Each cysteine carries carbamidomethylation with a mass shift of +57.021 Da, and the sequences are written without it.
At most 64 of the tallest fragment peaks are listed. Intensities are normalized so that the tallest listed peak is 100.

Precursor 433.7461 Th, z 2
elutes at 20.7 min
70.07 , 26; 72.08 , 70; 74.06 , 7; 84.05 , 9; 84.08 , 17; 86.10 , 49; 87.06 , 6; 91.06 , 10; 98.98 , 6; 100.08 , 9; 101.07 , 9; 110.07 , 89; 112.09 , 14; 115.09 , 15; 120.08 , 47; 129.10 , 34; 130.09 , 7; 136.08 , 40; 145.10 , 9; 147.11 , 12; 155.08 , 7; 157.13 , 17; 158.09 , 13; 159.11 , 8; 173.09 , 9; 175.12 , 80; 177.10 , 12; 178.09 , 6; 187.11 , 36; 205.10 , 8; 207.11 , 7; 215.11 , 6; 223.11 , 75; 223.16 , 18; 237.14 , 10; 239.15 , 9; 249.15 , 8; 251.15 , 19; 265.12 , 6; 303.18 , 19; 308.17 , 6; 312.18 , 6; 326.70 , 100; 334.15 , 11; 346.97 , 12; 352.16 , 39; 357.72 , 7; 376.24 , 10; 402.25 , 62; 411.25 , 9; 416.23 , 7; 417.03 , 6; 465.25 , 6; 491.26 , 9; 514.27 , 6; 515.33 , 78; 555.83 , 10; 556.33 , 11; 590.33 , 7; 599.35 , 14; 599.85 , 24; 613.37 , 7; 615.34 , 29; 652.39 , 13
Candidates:
1. DVHLVAGR, probability 99%
Formula: C37H63N13O11; Bond coverage: 6 of 7; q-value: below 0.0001; Species: Frankia alni; Measured neutral mass: 865.478 Da
Marked peaks: 175.12 -> y1 | 303.18 -> y3 | 402.25 -> y4 | 515.33 -> y5 | 652.39 -> y6 | 326.70 -> y6++ | 376.24 -> y7++ | 352.16 -> b3 | 465.25 -> b4 | 158.09 -> y1-NH3 | 215.11 -> y2-NH3 | 334.15 -> b3-H2O | 187.11 -> a2 | 223.16 -> internal HL-CO | 237.14 -> internal VH | 251.15 -> internal HL | 72.08 -> immonium V | 86.10 -> immonium L/I | 110.07 -> immonium H | 112.09 -> immonium R-NH3

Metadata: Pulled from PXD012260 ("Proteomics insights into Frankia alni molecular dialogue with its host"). Sample origin: Frankia alni ACN14a. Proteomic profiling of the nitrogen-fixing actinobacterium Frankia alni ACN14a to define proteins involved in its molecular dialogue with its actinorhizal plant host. Proteins briefly run into SDS-PAGE, excised as a single band, trypsin-digested; peptides analysed by nanoLC-MS/MS on a Q Exactive HF. Sample conditions: strain: ACN14a. The proteins underwent trypsin digestion.